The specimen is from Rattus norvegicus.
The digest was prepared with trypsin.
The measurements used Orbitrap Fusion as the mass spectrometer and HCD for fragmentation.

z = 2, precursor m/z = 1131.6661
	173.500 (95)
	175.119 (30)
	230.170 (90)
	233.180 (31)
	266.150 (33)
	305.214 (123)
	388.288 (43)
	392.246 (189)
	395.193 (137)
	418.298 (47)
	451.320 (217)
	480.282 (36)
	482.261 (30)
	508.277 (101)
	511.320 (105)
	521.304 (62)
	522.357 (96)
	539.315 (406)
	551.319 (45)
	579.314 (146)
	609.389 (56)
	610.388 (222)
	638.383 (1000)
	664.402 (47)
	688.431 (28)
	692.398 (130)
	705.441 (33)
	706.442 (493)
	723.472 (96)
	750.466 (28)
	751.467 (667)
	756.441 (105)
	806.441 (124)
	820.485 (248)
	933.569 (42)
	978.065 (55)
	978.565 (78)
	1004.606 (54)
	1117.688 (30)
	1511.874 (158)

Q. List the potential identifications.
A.
1. (+304.21)-SFVIPPAELAINPSAK(+304.21) 0.99

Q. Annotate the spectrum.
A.
| m/z | ion |
|---|---|
| 266.150 | internal PPA |
| 305.214 | cleaved tag |
| 392.246 | b1 |
| 395.193 | internal PPAE |
| 451.320 | y1 |
| 482.261 | internal PAELA |
| 508.277 | internal PPAEL |
| 511.320 | a2 |
| 521.304 | b2-H2O |
| 522.357 | y2 |
| 539.315 | b2 |
| 579.314 | internal PPAELA |
| 609.389 | y3 |
| 610.388 | a3 |
| 638.383 | b3 |
| 688.431 | y4-H2O |
| 706.442 | y4 |
| 723.472 | a4 |
| 751.467 | b4 |
| 756.441 | y12^2+ |
| 820.485 | y5 |
| 933.569 | y6 |
| 1004.606 | y7 |
| 1117.688 | y8 |
| 1511.874 | y12 |

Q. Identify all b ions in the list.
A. b1, b2, b3 and b4.

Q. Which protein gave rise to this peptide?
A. RCG46046 (Astn1, A6ID38), residues 557 to 572.